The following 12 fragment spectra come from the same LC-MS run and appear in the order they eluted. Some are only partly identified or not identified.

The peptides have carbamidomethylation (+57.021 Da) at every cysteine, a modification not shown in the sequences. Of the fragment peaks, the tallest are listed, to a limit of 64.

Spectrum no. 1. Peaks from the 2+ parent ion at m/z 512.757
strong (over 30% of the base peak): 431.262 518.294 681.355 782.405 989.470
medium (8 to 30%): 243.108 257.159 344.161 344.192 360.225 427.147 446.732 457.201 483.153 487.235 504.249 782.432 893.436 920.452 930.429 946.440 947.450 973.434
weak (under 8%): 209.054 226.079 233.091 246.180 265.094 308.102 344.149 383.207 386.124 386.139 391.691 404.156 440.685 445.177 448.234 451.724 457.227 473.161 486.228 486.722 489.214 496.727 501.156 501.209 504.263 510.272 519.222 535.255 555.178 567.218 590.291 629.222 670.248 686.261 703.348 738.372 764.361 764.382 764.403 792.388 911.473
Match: NQTYSAGGVK
Estimated probability: 99%
Mods: none; Intensity explained: 49%
Explained peaks:
* 226.079 = b2-NH3
* 243.108 = b2
* 246.180 = y2
* 344.161 = b3
* 360.225 = y4
* 431.262 = y5
* 446.732 = y9-H2O 2+
* 489.214 = b4-H2O
* 504.249 = precursor-NH3 2+
* 518.294 = y6
* 681.355 = y7
* 764.403 = y8-H2O
* 782.405 = y8
* 893.436 = y9-NH3

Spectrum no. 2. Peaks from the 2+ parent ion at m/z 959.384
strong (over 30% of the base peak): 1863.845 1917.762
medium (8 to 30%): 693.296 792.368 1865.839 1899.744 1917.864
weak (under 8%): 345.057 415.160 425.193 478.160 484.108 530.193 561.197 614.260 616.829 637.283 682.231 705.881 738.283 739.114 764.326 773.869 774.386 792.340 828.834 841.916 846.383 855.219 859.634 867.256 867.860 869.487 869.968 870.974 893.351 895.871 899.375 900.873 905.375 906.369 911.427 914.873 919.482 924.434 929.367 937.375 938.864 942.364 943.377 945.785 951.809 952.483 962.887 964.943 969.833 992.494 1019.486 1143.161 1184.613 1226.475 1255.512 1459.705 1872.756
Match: DAGM(+15.99)STCCGGIVGM(+15.99)GEQR
Estimated probability: 90%
Mods: oxidation on M4 and oxidation on M14; Intensity explained: 41%
Explained peaks:
* 478.160 = b5
* 561.197 = b6-H2O
* 693.296 = y6
* 764.326 = y14 2+
* 792.368 = y7
* 828.834 = y15-H2O 2+
* 893.351 = y17-NH3 2+
* 1019.486 = y10
* 1917.762 = precursor

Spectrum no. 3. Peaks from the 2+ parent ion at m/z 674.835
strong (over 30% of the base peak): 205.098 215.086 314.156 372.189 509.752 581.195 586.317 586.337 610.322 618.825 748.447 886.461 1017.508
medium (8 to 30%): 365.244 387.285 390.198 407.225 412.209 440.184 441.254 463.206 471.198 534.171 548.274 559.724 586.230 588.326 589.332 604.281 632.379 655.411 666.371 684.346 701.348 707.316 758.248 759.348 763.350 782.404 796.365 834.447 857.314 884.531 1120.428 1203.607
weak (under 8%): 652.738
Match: MTVMGKDPVGEGK
Estimated probability: 90%
Mods: none; Intensity explained: 29%
Explained peaks:
* 215.086 = b2-H2O
* 314.156 = b3-H2O
* 372.189 = y4-H2O
* 390.198 = y4
* 463.206 = b4
* 586.317 = y6
* 701.348 = y7
* 763.350 = b7
* 886.461 = y9
* 1017.508 = y10

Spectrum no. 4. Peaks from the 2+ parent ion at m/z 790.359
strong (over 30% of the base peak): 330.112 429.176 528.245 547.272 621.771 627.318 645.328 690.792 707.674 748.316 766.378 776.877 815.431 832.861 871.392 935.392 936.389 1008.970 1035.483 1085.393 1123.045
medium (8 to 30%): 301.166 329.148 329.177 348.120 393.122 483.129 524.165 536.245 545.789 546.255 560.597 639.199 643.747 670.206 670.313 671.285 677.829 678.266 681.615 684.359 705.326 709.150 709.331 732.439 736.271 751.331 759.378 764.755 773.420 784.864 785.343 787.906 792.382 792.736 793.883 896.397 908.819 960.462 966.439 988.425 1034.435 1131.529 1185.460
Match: MESVVVGEPGM(+15.99)SEGR
Estimated probability: 60%
Explained peaks:
* 330.112 = b3-H2O
* 348.120 = b3
* 429.176 = b4-H2O
* 528.245 = b5-H2O
* 546.255 = b5
* 627.318 = b6-H2O
* 645.328 = b6
* 871.392 = y9-CH4SO
* 935.392 = y9

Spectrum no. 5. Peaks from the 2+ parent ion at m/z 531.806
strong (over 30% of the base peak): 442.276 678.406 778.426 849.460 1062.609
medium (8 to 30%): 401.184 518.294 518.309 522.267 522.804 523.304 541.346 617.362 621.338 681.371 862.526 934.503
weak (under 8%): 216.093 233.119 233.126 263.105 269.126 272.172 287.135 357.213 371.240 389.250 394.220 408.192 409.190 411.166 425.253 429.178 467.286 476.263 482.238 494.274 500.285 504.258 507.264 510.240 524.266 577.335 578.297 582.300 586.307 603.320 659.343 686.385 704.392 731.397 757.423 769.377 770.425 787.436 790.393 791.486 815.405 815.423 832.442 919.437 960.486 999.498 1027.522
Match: EAALHVPGIR
Estimated probability: 99%
Mods: none; Intensity explained: 37%
Explained peaks:
* 425.253 = y4-NH3
* 442.276 = y4
* 467.286 = y9 2+
* 494.274 = a5
* 504.258 = b5-H2O
* 522.267 = b5
* 522.804 = precursor-H2O 2+
* 523.304 = precursor-H2O 2+ 13C
* 541.346 = y5
* 603.320 = b6-H2O
* 621.338 = b6
* 678.406 = y6
* 791.486 = y7
* 862.526 = y8
* 1062.609 = precursor
Likely interfering peptide: SQAPYFVPR/2 at m/z 532.78, with y2 272.172, b3 287.135, y3 371.240, y4 518.309, y5 681.371, y6 778.426, y7 849.460

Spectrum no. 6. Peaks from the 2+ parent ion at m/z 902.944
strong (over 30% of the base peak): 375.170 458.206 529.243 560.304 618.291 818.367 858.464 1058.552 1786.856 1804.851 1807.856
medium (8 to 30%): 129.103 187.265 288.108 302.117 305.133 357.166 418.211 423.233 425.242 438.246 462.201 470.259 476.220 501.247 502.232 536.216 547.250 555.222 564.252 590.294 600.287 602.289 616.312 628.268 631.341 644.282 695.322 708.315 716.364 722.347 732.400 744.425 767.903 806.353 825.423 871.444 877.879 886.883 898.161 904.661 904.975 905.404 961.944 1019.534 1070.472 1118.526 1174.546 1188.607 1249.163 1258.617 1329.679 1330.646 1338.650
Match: GVM(+15.99)ATAAEAENLADGQLK
Estimated probability: 99%
Mods: oxidation on M3; Intensity explained: 39%
Explained peaks:
* 129.103 = a2
* 375.170 = b4
* 458.206 = b5-H2O
* 476.220 = b5
* 529.243 = b6-H2O
* 547.250 = b6
* 560.304 = y5
* 590.294 = a7
* 600.287 = b7-H2O
* 618.291 = b7
* 631.341 = y6
* 744.425 = y7
* 818.367 = b9
* 858.464 = y8
* 1058.552 = y10
* 1174.546 = b12
* 1258.617 = y12
* 1329.679 = y13

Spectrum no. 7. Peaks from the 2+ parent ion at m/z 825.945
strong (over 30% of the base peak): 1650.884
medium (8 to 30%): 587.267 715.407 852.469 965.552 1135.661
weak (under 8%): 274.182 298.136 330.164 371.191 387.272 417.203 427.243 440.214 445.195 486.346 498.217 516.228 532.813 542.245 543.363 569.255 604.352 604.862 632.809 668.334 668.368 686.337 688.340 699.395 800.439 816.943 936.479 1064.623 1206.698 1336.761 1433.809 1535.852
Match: DTVEAAVLHGDGVLVR
Estimated probability: 99%
Mods: none; Intensity explained: 92%
Explained peaks:
* 274.182 = y2
* 298.136 = b3-H2O
* 330.164 = internal TVE
* 371.191 = internal VEAA
* 387.272 = y3
* 445.195 = b4
* 486.346 = y4
* 498.217 = b5-H2O
* 516.228 = b5
* 532.813 = y10 2+
* 543.363 = y5
* 569.255 = b6-H2O
* 587.267 = b6
* 632.809 = b13 2+
* 668.334 = b7-H2O
* 668.368 = y13 2+
* 686.337 = b7
* 715.407 = y7
* 816.943 = precursor-H2O 2+
* 852.469 = y8
* 936.479 = b9
* 965.552 = y9
* 1064.623 = y10
* 1135.661 = y11
* 1206.698 = y12
* 1535.852 = y15
* 1650.884 = precursor

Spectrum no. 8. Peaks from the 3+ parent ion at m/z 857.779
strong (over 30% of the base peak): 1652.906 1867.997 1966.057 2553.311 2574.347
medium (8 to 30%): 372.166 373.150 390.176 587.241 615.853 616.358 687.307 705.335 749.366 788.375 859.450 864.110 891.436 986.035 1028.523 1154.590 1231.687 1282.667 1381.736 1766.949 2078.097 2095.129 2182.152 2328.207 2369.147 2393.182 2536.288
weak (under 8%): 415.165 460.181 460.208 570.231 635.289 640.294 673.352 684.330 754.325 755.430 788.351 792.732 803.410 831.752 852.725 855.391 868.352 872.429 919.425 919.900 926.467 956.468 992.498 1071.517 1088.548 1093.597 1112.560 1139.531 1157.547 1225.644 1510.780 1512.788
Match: QNFSQVTNPPIDPLRETGVMSLK
Estimated probability: 90%
Mods: none; Intensity explained: 37%
Explained peaks:
* 372.166 = b3-H2O
* 373.150 = b3-NH3
* 390.176 = b3
* 460.181 = b4-NH3
* 615.853 = y11 2+
* 616.358 = y6-H2O
* 673.352 = y12 2+
* 687.307 = b6-NH3
* 788.351 = b7-NH3
* 891.436 = a8
* 919.425 = b8
* 1652.906 = y15
* 1766.949 = y16
* 1867.997 = y17
* 2078.097 = y19-NH3
* 2095.129 = y19
* 2182.152 = y20

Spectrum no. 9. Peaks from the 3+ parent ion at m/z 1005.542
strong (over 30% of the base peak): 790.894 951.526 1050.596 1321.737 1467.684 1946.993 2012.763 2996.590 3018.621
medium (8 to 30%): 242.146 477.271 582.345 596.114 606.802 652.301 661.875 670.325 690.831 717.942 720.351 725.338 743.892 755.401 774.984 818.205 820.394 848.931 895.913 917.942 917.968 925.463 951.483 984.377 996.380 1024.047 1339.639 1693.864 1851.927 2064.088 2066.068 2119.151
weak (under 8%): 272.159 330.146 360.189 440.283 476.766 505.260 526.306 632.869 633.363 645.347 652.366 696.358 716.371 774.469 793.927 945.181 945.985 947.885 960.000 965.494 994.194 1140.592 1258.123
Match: SPYLQAVHAEGGEQLIGTIVPVHIESAAK
Estimated probability: 90%
Mods: none; Intensity explained: 48%
Explained peaks:
* 272.159 = y3-NH3
* 330.146 = b3-H2O
* 505.260 = y5
* 582.345 = y11 2+
* 632.869 = y12 2+
* 652.366 = y13-H2O 2+
* 670.325 = b13 2+
* 725.338 = b14-H2O 2+
* 755.401 = y7
* 774.469 = y15 2+
* 790.894 = b15 2+
* 917.942 = b18-NH3 2+
* 951.526 = y9
* 1024.047 = b20-NH3 2+
* 1050.596 = y10
* 1321.737 = y13
* 1339.639 = b13
* 1467.684 = b14
* 1693.864 = b16
* 1851.927 = b18
* 1946.993 = b19-H2O
* 2064.088 = b20
* 2119.151 = y21

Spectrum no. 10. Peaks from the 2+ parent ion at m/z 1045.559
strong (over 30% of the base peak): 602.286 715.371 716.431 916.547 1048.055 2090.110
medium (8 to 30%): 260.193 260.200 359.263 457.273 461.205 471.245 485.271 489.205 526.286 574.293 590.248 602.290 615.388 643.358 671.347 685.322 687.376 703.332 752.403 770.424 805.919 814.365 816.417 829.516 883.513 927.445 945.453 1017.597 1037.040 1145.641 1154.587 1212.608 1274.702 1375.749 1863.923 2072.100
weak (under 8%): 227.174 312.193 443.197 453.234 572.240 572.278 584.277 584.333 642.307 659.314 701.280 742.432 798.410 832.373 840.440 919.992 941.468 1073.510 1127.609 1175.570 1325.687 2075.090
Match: LIEDMLTEQTSITQQVLK
Estimated probability: 99%
Mods: none; Intensity explained: 56%
Explained peaks:
* 227.174 = b2
* 260.200 = y2
* 359.263 = y3
* 453.234 = b4-H2O
* 461.205 = internal DMLT
* 471.245 = b4
* 489.205 = internal IEDM
* 574.293 = a5
* 584.277 = b5-H2O
* 602.286 = b5
* 615.388 = y5
* 687.376 = a6
* 715.371 = b6
* 716.431 = y6
* 798.410 = b7-H2O
* 816.417 = b7
* 829.516 = y7
* 916.547 = y8
* 927.445 = b8-H2O
* 945.453 = b8
* 1017.597 = y9
* 1037.040 = precursor-NH3 2+
* 1073.510 = b9
* 1145.641 = y10
* 1274.702 = y11
* 1375.749 = y12
* 1863.923 = y16
* 2090.110 = precursor

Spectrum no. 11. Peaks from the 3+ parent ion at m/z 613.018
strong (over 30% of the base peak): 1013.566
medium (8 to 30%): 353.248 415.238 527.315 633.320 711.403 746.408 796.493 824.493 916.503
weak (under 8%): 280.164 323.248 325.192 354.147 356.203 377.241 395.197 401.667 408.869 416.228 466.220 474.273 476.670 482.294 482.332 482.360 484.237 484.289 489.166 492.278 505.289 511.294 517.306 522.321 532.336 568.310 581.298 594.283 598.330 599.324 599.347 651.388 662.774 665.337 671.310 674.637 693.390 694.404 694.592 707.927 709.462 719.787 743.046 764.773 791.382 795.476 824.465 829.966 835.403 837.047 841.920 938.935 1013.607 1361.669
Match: VKADPSLIPGLIEESIR
Estimated probability: 90%
Mods: none; Intensity explained: 48%
Explained peaks:
* 356.203 = b7 2+
* 511.294 = b5
* 581.298 = b6-NH3
* 598.330 = b6
* 633.320 = y5
* 693.390 = b7-H2O
* 711.403 = b7
* 746.408 = y6
* 796.493 = a8
* 824.493 = b8
* 916.503 = y8
* 1013.566 = y9

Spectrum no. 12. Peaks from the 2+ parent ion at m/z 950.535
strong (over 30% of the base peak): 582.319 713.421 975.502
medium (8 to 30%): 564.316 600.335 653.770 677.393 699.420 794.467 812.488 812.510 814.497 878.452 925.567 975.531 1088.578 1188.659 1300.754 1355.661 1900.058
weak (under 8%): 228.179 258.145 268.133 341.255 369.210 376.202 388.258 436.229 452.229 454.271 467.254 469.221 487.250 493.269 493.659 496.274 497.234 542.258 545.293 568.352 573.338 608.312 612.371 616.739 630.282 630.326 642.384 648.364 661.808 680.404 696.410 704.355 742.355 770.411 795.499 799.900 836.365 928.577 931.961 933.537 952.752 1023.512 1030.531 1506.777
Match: AGGVTTLLVLPGSANLFGGR
Estimated probability: 90%
Mods: none; Intensity explained: 49%
Explained peaks:
* 258.145 = internal GVT
* 436.229 = y4
* 487.250 = b6
* 582.319 = b7-H2O
* 600.335 = b7
* 713.421 = b8
* 794.467 = b9-H2O
* 812.488 = b9
* 878.452 = y9
* 925.567 = b10
* 975.502 = y10
* 1088.578 = y11
* 1300.754 = y13
* 1900.058 = precursor

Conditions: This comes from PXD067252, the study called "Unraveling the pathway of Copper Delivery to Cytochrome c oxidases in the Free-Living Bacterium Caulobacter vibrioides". Sampled organism(s): Caulobacter vibrioides NA1000. Sample details: strain: NA1000; material: whole cells. Proteolysis: trypsin. These spectra were measured on timsTOF Pro.